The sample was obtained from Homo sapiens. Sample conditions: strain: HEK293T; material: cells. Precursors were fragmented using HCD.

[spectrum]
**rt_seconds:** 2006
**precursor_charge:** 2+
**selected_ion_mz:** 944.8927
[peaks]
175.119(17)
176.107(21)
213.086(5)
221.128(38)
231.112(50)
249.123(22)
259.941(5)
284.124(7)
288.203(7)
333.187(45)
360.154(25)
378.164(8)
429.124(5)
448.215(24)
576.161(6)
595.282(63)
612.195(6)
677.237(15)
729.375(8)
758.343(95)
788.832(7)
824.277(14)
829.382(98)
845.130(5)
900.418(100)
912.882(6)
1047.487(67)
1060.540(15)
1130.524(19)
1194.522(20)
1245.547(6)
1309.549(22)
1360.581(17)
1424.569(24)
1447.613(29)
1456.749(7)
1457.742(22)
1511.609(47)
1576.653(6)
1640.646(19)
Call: FTESDDM(+15.99)FAAYFDSAR (very high, 99%)
Modifications: oxidation on M7 | Formula: C83H113N19O30S | Calculated monoisotopic mass: 1887.7621 Da | Precursor mass error: +4.6 ppm | Explained intensity: 88% | Backbone bonds with an ion: 13 of 15 | Observed mass: 1887.771 Da | Order not shown by the fragments: F1-T2, S14-A15
Ion assignments: 175.119 [y1]; 221.128 [a2]; 231.112 [b2-18]; 249.123 [b2]; 333.187 [y3]; 360.154 [b3-18]; 378.164 [b3]; 448.215 [y4]; 595.282 [y5]; 677.237 [b6-18]; 758.343 [y6]; 824.277 [b7-18]; 829.382 [y7]; 900.418 [y8]; 912.882 [parent-64(2+)]; 1047.487 [y9]; 1130.524 [y10-64]; 1194.522 [y10]; 1245.547 [y11-64]; 1309.549 [y11]; 1360.581 [y12-64]; 1424.569 [y12]; 1447.613 [y13-64]; 1511.609 [y13]; 1576.653 [y14-64]; 1640.646 [y14]